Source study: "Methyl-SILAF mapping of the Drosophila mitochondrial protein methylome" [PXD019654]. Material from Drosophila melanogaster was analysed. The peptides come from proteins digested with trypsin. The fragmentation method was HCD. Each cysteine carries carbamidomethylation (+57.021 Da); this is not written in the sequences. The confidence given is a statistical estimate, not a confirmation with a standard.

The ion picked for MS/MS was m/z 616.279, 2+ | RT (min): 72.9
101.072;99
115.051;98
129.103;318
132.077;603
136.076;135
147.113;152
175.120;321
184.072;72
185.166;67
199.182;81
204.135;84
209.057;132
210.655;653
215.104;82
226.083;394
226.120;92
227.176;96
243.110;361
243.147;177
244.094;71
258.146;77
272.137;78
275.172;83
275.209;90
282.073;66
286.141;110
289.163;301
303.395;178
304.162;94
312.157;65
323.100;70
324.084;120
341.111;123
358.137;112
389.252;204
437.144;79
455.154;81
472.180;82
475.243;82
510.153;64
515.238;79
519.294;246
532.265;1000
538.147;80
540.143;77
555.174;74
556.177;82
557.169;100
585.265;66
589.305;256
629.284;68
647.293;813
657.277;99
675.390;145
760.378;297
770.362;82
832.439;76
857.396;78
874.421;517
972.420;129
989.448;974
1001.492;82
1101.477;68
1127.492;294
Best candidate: NQDNLDGWNR (99%)
Modifications: none | Theoretical neutral mass: 1230.5378 Da | Intensity explained: 52% | Bonds covered: 8 of 9 | Observed mass: 1230.543 Da | Order taken from the database: N1-Q2
What each peak is:
101.072;99 immonium Q
115.051;98 ?
129.103;318 ?
132.077;603 ?
136.076;135 ?
147.113;152 ?
175.120;321 y1
184.072;72 ?
185.166;67 ?
199.182;81 ?
204.135;84 ?
209.057;132 ?
210.655;653 ?
215.104;82 ?
226.083;394 b2-NH3
226.120;92 ?
227.176;96 ?
243.110;361 b2
243.147;177 ?
244.094;71 internal-QD
258.146;77 ?
272.137;78 y2-NH3
275.172;83 ?
275.209;90 ?
282.073;66 ?
286.141;110 internal-LDG
289.163;301 y2
303.395;178 ?
304.162;94 ?
312.157;65 ?
323.100;70 ?
324.084;120 ?
341.111;123 b3-NH3
358.137;112 b3
389.252;204 ?
437.144;79 ?
455.154;81 b4-NH3
472.180;82 b4
475.243;82 y3
510.153;64 ?
515.238;79 y4-NH3
519.294;246 ?
532.265;1000 y4
538.147;80 ?
540.143;77 ?
555.174;74 ?
556.177;82 ?
557.169;100 ?
585.265;66 b5
589.305;256 ?
629.284;68 y5-H2O
647.293;813 y5
657.277;99 ?
675.390;145 ?
760.378;297 y6
770.362;82 ?
832.439;76 ?
857.396;78 y7-NH3
874.421;517 y7
972.420;129 y8-NH3
989.448;974 y8
1001.492;82 ?
1101.477;68 ?
1127.492;294 ?